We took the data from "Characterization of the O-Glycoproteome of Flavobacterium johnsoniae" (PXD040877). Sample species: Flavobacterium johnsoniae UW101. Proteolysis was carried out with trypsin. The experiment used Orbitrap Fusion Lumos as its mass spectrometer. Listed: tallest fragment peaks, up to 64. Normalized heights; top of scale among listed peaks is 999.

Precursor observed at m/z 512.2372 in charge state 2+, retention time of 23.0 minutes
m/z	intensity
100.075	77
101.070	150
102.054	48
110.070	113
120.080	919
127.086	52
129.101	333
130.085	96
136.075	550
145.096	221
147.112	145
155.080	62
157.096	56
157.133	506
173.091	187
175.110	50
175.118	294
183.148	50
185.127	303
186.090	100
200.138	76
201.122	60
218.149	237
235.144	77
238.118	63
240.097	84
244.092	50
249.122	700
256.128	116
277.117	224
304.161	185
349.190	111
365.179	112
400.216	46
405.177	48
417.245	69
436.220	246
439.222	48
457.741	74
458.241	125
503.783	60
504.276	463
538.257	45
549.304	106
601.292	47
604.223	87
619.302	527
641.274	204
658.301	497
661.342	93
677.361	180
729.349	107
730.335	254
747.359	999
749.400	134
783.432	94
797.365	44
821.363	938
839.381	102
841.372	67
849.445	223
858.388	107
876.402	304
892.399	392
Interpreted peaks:
y1: 175.118
y2: 304.161
y3: 417.245
y4: 504.276
y5: 619.302
y6: 747.359
y7: 876.402
b2: 277.117
b3: 405.177
y3-NH3: 400.216
y5-H2O: 601.292
y6-H2O: 729.349
y6-NH3: 730.335
y6-H2O 2+: 365.179
y7-H2O: 858.388
a2: 249.122
internal SI: 201.122
internal QD: 244.092
imm. Q: 101.070
imm. E: 102.054
imm. F: 120.080
Ranking:
1. FEQDSIER (confidence 99%)
PTMs: none | Elemental formula: C43H66N12O17 | Calculated monoisotopic mass: 1022.4669 Da | Explained intensity: 43% | Bonds covered: 7 of 7 | Species: Flavobacterium johnsoniae | Precursor neutral mass: 1022.460 Da
Looks chimeric with: ATTAQISMAK (2+, m/z 511.27): y1 147.112, b2 173.091, y2 218.149, y3 349.190, y4 436.220, y5 549.304, y6 677.361, y8 849.445